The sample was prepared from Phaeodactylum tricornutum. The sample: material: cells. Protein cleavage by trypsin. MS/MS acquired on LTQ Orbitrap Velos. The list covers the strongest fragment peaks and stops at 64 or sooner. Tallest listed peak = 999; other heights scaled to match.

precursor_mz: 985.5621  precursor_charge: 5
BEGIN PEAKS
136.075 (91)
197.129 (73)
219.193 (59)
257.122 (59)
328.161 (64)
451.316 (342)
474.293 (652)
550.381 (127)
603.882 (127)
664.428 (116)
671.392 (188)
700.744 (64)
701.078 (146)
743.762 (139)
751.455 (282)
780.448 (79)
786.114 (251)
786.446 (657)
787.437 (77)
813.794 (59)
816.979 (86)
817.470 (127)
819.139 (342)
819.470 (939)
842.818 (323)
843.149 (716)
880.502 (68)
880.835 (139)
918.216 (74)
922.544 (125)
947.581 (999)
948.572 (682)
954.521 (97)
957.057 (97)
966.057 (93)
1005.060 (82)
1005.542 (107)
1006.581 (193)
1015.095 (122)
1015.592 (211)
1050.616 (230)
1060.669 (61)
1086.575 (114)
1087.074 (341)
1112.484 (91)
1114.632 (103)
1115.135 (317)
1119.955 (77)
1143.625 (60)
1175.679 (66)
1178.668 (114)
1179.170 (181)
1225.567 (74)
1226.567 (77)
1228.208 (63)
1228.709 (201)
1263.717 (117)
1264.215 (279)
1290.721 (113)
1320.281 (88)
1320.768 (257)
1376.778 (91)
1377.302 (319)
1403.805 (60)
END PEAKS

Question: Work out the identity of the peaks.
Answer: imm. Y = 136.075, int AQQ = 328.161, y1 = 451.316, y6++ = 474.293, y2 = 550.381, b5++ = 603.882, y3 = 664.428, y4 = 751.455, b9++ = 816.979, y6 = 947.581, y15++ = 954.521, b12-NH3++ = 957.057, y16++ = 1005.060, b13-NH3++ = 1006.581, b13++ = 1015.095, b13++ M+1 = 1015.592, b14++ = 1050.616, y7 = 1060.669, y17++ = 1086.575, b15++ = 1114.632, y8 = 1175.679, b16++ = 1178.668, b16++ M+1 = 1179.170, b17++ = 1228.208, b18++ = 1263.717, b18++ M+1 = 1264.215, y9 = 1290.721, b19++ = 1320.281, y10 = 1403.805

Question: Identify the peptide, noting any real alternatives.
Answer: [iTRAQ8plex]-EVLK[iTRAQ8plex]QPQNSPLSVAQQVALIYTGINGYLDDLPVSNVK[iTRAQ8plex]
Confidence in the match: 99%